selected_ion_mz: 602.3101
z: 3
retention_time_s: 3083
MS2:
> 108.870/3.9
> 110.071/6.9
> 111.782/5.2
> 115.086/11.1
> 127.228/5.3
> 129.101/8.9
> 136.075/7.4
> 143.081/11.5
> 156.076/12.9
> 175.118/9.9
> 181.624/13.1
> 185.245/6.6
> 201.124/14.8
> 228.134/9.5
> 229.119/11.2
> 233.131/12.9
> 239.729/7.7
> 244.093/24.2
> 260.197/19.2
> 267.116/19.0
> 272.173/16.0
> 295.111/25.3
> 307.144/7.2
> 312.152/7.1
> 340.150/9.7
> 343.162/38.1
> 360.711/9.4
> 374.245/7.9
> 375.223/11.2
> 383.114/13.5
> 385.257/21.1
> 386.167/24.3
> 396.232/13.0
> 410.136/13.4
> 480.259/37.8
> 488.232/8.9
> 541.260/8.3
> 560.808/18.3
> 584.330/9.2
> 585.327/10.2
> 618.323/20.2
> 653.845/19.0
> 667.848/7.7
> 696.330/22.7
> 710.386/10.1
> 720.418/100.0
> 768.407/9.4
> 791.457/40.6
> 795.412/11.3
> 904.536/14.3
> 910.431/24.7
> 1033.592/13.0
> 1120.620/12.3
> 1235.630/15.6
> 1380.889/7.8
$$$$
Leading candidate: AAQDIAN[Deamidated]SELAPTHPIR (very high, 99%)
Mass error: -1.7 ppm | Intensity explained: 49% | Precursor neutral mass: 1803.908 Da | Order taken from the database: Q3-D4, P12-H14, P15-I16
Interpreted peaks: 175.118: y1, 385.257: y3, 720.418: y6, 360.711: y6++, 791.457: y7, 396.232: y7++, 904.536: y8, 1033.592: y9, 1120.620: y10, 560.808: y10++, 1235.630: y11, 618.323: y11++, 653.845: y12++, 710.386: y13++, 143.081: b2, 386.167: b4, 115.086: a2, 201.124: internal DI-CO, 229.119: internal DI, 244.093: internal QD, 110.071: immonium H

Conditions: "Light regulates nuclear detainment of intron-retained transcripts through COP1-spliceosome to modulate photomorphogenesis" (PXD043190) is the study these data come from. Sample organism: Arabidopsis thaliana. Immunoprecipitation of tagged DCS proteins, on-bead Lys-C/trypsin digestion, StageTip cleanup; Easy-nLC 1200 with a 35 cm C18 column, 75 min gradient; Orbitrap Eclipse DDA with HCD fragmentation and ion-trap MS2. Experimental condition: genotype: DCS2 overexpression (YFP tag); treatment: immunoprecipitation bait DCS2 (YFP tag). The protein sample was treated with trypsin for digestion. The peptide ions were fragmented by HCD.